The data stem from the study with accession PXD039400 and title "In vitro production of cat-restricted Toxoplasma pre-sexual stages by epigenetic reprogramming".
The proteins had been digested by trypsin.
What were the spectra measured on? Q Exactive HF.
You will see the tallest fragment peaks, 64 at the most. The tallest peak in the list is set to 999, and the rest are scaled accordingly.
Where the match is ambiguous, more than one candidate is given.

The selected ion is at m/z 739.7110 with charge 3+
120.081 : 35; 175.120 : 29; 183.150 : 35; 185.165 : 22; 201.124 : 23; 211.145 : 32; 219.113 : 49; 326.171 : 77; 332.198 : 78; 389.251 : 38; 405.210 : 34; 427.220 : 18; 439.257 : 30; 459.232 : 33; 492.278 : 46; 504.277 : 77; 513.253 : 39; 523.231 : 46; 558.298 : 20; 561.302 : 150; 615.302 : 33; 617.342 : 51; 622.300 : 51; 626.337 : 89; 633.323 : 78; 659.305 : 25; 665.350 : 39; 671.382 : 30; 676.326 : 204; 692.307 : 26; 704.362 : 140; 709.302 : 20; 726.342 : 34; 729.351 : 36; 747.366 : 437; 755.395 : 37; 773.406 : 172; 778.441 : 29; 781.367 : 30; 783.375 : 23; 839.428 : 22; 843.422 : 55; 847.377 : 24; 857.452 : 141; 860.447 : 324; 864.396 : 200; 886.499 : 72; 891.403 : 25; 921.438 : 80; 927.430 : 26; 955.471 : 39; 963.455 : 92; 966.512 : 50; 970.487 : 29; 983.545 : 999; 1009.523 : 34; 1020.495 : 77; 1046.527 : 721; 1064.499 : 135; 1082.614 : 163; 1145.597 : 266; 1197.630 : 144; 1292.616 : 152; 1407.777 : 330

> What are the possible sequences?
- MTFSNQTPLDVPLFLNHSR [high]

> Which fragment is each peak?
y8 983.545, y12 1407.777, y6 773.406, y9 1082.614, y10 1197.630, y5 626.337, b9 1020.495, internal-PLD 326.171, y7 886.499, y8-NH3 966.512, y8++ 492.278, y4 513.253, y6-H2O 755.395, imm. F 120.081, y1 175.120, b6 709.302, internal-TPLD 427.220

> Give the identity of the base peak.
Ion: y8. m/z: 983.545. Corresponds to the last 8 residues (PLFLNHSR), charge 1+.

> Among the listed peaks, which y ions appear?
y1, y4, y5, y6, y7, y8, y9, y10 and y12.

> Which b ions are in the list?
b6 and b9.

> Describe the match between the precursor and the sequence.
Calculated m/z 739.7089 implies an error of +2.9 ppm.